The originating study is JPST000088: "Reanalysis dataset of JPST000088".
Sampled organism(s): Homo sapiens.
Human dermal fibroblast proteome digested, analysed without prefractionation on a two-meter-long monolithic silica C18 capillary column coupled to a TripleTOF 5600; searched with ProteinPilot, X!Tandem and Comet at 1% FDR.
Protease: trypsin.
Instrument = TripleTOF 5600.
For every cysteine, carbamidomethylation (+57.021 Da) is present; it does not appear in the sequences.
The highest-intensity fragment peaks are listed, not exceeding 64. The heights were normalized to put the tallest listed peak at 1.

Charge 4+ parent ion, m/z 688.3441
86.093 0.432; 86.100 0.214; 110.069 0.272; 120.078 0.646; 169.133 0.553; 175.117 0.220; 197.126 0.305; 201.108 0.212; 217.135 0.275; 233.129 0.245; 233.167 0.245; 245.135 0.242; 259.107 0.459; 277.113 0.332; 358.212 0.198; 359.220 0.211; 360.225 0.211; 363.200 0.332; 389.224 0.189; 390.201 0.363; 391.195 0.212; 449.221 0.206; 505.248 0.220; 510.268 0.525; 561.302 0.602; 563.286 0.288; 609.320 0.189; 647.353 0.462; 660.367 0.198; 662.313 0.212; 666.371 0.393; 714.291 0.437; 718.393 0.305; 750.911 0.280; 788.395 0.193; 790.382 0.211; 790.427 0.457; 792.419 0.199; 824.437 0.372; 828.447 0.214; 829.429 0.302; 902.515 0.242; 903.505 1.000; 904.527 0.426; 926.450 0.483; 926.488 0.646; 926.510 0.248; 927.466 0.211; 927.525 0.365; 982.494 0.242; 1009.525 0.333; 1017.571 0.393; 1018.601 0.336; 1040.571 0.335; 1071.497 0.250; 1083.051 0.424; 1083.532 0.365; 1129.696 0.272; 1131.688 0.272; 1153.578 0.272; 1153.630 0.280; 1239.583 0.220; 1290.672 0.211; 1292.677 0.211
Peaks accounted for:
110.069 → imm H
175.117 → y(1)
259.107 → b(2)-18
277.113 → b(2)
358.212 → int. FIP
363.200 → y(3)
390.201 → b(3)
391.195 → int. GVFS
510.268 → y(4)
750.911 → y(13)(2+)
790.382 → b(14)-18(2+)
824.437 → y(14)(2+)
829.429 → y(7)
926.488 → y(8)
1071.497 → b(19)(2+)
1153.578 → y(10)
1290.672 → y(11)
Sequence: (ac)-SFIPVAEDSDFPIHNLPYGVFSTR
Confidence: very strong
Modified residues: acetylation on the N-terminus | Formula: C128H184N30O38 | Mass error: +3.1 ppm | Bonds covered: 12 of 23 | Source protein: Fumarylacetoacetase (FAH, P16930) | Protein positions: 2-25 | Taxon: Homo sapiens | Residues whose order the peaks leave open: S1-F2, P4-D10, P12-I13, N15-L16, Y18-G19, S22-T23